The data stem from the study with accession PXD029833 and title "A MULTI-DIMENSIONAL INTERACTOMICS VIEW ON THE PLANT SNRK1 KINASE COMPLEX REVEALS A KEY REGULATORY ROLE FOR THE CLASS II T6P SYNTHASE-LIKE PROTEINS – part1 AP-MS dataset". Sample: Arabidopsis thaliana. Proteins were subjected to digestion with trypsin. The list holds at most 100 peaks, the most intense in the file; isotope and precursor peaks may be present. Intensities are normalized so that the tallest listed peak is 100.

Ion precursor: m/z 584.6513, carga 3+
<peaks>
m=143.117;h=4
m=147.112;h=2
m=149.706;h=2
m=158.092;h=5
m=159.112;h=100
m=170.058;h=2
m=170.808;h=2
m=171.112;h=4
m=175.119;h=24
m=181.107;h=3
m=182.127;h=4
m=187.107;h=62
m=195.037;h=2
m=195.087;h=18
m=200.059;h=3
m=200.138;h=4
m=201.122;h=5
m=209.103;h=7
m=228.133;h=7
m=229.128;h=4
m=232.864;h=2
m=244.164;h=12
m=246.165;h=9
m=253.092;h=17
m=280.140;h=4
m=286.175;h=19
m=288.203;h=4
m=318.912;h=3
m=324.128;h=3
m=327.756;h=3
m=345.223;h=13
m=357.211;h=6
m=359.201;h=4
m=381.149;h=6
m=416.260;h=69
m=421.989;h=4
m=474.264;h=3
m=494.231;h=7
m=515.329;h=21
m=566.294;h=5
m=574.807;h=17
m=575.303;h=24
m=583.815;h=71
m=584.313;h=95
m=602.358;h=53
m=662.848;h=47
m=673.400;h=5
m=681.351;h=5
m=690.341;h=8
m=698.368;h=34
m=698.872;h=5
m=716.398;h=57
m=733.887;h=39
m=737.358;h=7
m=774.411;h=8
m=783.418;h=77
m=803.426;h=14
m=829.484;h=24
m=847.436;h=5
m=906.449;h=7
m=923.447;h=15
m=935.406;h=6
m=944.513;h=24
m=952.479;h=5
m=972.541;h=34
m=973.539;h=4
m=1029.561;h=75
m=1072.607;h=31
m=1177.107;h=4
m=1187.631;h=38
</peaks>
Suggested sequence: SVVAAHDKDINSVAVAR
Reliability: confident
Modifications: none
Molecular formula: C74H126N24O25
Theoretical neutral mass: 1750.9326 Da
Share of listed intensity explained: 63%
Measured neutral mass: 1750.932 Da
Residues whose order the peaks leave open: S1-V2, V15-A16
Peaks accounted for: 143.117 internal VA-CO, 158.092 y1-NH3+, 159.112 a2+, 171.112 internal VA, 175.119 y1+, 181.107 internal AH-CO, 187.107 b2+, 200.138 internal IN-CO, 209.103 internal AH, 228.133 internal IN, 229.128 y2-NH3+, 253.092 internal HD, 280.140 internal AAH, 286.175 b3+, 324.128 internal AHD, 345.223 y3+, 357.211 b4+, 416.260 y4+, 515.329 y5+, 602.358 y6+, 662.848 y12++, 698.368 y13++, 698.872 y13++ isotope, 716.398 y7+, 733.887 y14++, 774.411 y15-H2O++, 783.418 y15++, 829.484 y8+, 923.447 b9+, 944.513 y9+, 1072.607 y10+, 1187.631 y11+